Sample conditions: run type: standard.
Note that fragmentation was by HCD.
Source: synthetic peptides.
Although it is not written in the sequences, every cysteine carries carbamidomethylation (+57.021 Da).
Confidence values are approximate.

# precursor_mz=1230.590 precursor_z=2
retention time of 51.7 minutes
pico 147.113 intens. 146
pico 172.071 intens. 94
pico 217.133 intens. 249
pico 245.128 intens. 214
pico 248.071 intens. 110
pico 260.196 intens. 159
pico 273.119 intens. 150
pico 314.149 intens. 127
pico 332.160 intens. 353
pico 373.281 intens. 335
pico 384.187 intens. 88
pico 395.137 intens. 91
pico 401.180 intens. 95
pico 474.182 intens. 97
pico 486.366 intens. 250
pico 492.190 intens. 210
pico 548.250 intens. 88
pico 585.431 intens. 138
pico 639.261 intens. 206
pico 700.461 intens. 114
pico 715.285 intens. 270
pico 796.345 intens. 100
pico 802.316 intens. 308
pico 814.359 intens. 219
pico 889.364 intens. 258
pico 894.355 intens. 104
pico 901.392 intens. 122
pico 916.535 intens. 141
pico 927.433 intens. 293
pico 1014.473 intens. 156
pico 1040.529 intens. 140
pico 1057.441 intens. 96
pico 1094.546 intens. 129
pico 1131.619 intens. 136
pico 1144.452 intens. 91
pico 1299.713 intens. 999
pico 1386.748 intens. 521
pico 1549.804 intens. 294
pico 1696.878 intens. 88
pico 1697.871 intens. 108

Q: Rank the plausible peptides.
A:
1. NGTPFSCFYSPASQSEDVILIK 99%

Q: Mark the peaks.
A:
147.113	y1
260.196	y2
373.281	y3
486.366	y4
585.431	y5
700.461	y6
916.535	y8
1131.619	y10
1299.713	y12
1386.748	y13
1549.804	y14
1696.878	y15
1094.546	y19 2+
172.071	b2
273.119	b3
894.355	b8-NH3
1144.452	b10-NH3
245.128	a3
248.071	internal SC
314.149	internal PFS-H2O
332.160	internal PFS
384.187	internal PASQ
395.137	internal FSC
492.190	internal PFSC
639.261	internal PFSCF
1697.871	y15 M+1

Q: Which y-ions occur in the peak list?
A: y1, y2, y3, y4, y5, y6, y8, y10, y12, y13, y14, y15 and y19.

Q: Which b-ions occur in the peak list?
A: b2 and b3.